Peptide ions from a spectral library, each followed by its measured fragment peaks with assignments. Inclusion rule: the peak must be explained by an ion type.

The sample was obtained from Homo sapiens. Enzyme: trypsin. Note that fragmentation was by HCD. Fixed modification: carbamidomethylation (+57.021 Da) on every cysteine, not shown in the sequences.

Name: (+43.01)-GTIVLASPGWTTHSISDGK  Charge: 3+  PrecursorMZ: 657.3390
110.0717/21 "imm(H)"
129.1025/40 "y1-18"
130.0865/15 "y1-17"
147.1130/24 "y1"
159.0919/17 "imm(W)"
184.0719/18 "b2-18"
185.1289/14 "int. LA"
185.1650/26 "int. IV-28"
187.1079/92 "y2-17"
202.0824/34 "b2"
204.1345/40 "y2"
213.1599/27 "int. IV"
287.1716/23 "a3"
297.1560/63 "b3-18"
315.1665/95 "b3"
406.1940/19 "y4"
414.2354/52 "b4"
606.3097/16 "y6"
643.3130/100 "y12(2+)"
686.8286/41 "y13(2+)"
722.3469/16 "y14(2+)"
743.3668/14 "y7"
844.4168/15 "y8"
945.4595/37 "y9"
1285.6199/20 "y12"
ID confidence: 99%

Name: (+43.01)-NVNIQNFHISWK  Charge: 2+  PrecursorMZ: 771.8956
101.0715/12 "imm(Q)"
110.0717/28 "imm(H)"
120.0811/41 "imm(F)"
129.1025/26 "y1-18"
130.0865/19 "y1-17"
147.1129/35 "y1"
158.0562/100 "b1"
159.0917/15 "imm(W)"
186.1239/20 "int. VN-28"
200.1396/19 "int. NI-28"
214.1188/32 "int. VN"
228.1346/14 "int. NI"
257.1243/41 "b2"
333.1924/16 "y2"
354.1405/17 "b3-17"
371.1670/39 "b3"
420.2246/43 "y3"
484.2542/15 "b4"
533.3092/20 "y4"
670.3679/19 "y5"
817.4382/13 "y6"
931.4796/28 "y7"
1042.5151/24 "y8-17"
1172.6223/15 "y9"
1286.6664/18 "y10"
ID confidence: 99%

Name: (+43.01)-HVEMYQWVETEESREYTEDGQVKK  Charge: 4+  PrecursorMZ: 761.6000
275.2073/29 "y2"
280.1409/13 "b2"
409.1822/46 "b3"
540.2258/72 "b4"
559.3561/42 "y5"
703.2805/40 "b5"
784.8833/11 "y13(2+)"
831.3480/61 "b6"
849.3983/13 "y14(2+)"
899.9266/43 "y15(2+)"
955.4445/25 "y16-18(2+)"
964.4443/100 "y16(2+)"
1013.9795/41 "y17(2+)"
1017.4319/13 "b7"
ID confidence: 99%

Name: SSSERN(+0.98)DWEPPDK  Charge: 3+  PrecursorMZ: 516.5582
102.0552/36 "imm(E)"
129.1021/24 "y1-18"
130.0860/18 "y1-17"
147.0763/36 "a2"
147.1126/27 "y1"
159.0916/20 "imm(W)"
175.0708/18 "b2"
213.0875/4 "int. PD"
228.6254/12 "y4(2+)"
262.1394/10 "y2"
310.1394/13 "int. PPD"
359.1927/27 "y3"
456.2451/100 "y4"
567.2761/5 "y5-18"
585.2880/3 "y5"
678.2970/3 "y11-18(2+)"
687.3007/31 "y11(2+)"
730.8165/15 "y12(2+)"
771.3605/4 "y6"
777.2996/16 "b7"
ID confidence: 99%